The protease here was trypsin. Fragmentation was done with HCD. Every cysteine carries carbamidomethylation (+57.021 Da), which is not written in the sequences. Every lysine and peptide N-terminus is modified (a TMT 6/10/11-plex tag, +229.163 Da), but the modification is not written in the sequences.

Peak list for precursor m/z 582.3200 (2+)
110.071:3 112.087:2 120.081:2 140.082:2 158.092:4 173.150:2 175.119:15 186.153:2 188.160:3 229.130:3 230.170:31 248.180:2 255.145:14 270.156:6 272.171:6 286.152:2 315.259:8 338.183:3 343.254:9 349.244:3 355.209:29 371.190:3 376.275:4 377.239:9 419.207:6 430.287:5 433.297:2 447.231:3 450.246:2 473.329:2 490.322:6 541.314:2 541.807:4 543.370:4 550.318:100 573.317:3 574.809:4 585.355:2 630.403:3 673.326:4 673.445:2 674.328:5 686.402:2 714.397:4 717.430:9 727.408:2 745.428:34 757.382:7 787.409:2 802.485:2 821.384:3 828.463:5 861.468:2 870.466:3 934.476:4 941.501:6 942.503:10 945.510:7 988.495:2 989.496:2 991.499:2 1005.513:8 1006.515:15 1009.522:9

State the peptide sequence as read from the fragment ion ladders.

The neutral mass is 1162.625 Da for the 2+ precursor at m/z 582.3200.

y series, read from the C-terminus, starting from water plus a proton (19.018):
y1 175.119: +156.101 = R
y2 272.171: +97.052 = P
y3 419.207: +147.036 = M(+15.99)
y 821.384: +402.177 = a stretch of undetermined residues
The whole peptide (MH+) lies 342.25 above the last y ion, matching L/I with the terminal +229.16

Take a proton (1.007) as the start and read the b series from the N-terminus:
b1 343.254: +342.247 = L/I with the terminal +229.16
b2 430.287: +87.033 = S
b3 543.370: +113.083 = L/I
b4 630.403: +87.033 = S
b5 745.428: +115.025 = D
Last b ion to MH+ minus water: 400.19 = a stretch of undetermined residues

Matched to ISLSDM[Oxidation]PR, 1162.622 Da calc. The mass differences alone cannot distinguish L from I.

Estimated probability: 99%
Interpreted peaks: 175.12 is y1, 272.17 is y2, 419.21 is y3, 821.38 is y7, 343.25 is b1, 430.29 is b2, 543.37 is b3, 630.40 is b4, 745.43 is b5, 158.09 is y1-17, 255.15 is y2-17, 355.21 is y3-64, 757.38 is y7-64, 828.46 is b6-64, 315.26 is a1, 717.43 is a5, 550.32 is precursor-64^2, 573.32 is precursor-18^2, 112.09 is imm R-17, 230.17 is whole tag